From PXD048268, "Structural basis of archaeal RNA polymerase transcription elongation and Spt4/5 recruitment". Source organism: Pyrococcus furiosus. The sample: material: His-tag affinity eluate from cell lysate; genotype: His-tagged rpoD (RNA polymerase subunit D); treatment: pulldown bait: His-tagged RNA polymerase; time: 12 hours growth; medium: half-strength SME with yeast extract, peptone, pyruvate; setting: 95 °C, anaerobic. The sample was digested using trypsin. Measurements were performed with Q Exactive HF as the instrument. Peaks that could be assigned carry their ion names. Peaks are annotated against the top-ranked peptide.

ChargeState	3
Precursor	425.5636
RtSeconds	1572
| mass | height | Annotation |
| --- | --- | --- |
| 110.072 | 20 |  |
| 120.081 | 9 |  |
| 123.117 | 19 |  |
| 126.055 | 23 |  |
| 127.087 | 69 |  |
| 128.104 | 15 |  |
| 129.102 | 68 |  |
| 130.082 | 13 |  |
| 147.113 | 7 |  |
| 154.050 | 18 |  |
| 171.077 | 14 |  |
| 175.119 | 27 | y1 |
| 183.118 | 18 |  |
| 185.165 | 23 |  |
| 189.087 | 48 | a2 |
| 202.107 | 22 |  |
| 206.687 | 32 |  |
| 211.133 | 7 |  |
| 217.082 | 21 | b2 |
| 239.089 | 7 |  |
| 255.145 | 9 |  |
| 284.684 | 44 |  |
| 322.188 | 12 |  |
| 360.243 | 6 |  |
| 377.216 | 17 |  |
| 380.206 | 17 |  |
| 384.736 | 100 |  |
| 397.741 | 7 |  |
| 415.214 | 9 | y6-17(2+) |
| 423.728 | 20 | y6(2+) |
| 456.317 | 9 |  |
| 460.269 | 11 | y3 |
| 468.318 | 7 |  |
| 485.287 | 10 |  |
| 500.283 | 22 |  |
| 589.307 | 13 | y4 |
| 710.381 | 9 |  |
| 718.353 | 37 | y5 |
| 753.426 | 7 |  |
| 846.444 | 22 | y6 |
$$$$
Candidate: SELVKEEWVR
Match confidence: firm
PTMs: none
Backbone bonds with an ion: 6 of 9
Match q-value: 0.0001
Taxon: Pyrococcus furiosus
Residues whose order the peaks leave open: S1-E2, L3-V4, W8-V9